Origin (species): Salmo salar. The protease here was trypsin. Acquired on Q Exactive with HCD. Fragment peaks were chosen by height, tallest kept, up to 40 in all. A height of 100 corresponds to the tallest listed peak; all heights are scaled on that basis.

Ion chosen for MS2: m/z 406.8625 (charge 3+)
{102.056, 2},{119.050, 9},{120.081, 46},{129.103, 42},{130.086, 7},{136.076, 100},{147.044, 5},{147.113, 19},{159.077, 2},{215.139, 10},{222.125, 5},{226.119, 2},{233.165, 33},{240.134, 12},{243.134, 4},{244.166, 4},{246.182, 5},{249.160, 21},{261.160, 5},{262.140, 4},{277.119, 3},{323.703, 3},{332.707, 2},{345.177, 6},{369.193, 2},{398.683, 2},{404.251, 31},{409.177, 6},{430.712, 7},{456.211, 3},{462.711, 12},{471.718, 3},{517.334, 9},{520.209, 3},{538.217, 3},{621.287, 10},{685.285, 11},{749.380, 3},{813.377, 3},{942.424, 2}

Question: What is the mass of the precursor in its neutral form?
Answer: M = (m/z − 1.00728) × 3 = 1217.566 Da.

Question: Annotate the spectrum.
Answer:
mz,ion
147.11,y1
262.14,y2
409.18,y3
538.22,y4
685.29,y5
813.38,y6
942.42,y7
471.72,y7 2+
129.10,y1-H2O
130.09,y1-NH3
345.18,y3-CH4SO
520.21,y4-H2O
621.29,y5-CH4SO
749.38,y6-CH4SO
398.68,y6-NH3 2+
462.71,y7-H2O 2+
249.16,a2
215.14,internal-IE-CO
243.13,internal-IE
277.12,internal-FE
102.06,imm E
120.08,imm F
136.08,imm Y

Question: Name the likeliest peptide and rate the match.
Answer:
1) YIEKFEM(+15.99)DK | 99%

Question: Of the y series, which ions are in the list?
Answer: y1, y2, y3, y4, y5, y6 and y7.